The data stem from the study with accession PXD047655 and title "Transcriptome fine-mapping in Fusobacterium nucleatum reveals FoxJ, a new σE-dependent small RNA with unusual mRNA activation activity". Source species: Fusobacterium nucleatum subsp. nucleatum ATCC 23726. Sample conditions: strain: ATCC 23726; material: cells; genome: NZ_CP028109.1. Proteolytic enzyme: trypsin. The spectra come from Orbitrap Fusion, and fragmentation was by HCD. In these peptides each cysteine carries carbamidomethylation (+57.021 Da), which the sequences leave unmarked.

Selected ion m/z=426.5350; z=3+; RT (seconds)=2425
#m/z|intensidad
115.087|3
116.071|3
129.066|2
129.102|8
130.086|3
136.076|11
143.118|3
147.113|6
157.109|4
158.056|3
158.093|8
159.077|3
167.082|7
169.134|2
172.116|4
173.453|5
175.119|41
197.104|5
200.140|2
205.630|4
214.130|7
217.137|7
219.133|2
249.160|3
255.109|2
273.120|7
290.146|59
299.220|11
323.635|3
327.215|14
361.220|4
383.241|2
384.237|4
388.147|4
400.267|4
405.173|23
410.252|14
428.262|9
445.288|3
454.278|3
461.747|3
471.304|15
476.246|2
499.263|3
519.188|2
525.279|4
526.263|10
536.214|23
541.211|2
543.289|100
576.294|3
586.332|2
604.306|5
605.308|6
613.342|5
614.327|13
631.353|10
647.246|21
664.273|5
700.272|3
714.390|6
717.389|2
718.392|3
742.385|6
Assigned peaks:
m/z 175.119: y1
m/z 290.146: y2
m/z 405.173: y3
m/z 536.214: y4
m/z 664.273: y5
m/z 214.130: b2
m/z 327.215: b3
m/z 428.262: b4
m/z 543.289: b5
m/z 614.327: b6
m/z 742.385: b7
m/z 157.109: y1-H2O
m/z 158.093: y1-NH3
m/z 273.120: y2-NH3
m/z 388.147: y3-NH3
m/z 519.188: y4-NH3
m/z 647.246: y5-NH3
m/z 323.635: y5-H2O²⁺
m/z 197.104: b2-NH3
m/z 410.252: b4-H2O
m/z 205.630: b4-H2O²⁺
m/z 525.279: b5-H2O
m/z 526.263: b5-NH3
m/z 299.220: a3
m/z 400.267: a4
m/z 586.332: a6
m/z 714.390: a7
Match: RGLTDAQMDDR
Est. probability: 99%
Alternatives: none close
Calculated mass: 1276.5830 Da; Precursor error: +0.1 ppm; Backbone bonds with an ion: 9 of 10; Protein: Acetate kinase (ackA, Q8RED7); Position in protein: 257-267; Residues whose order the peaks leave open: R1-G2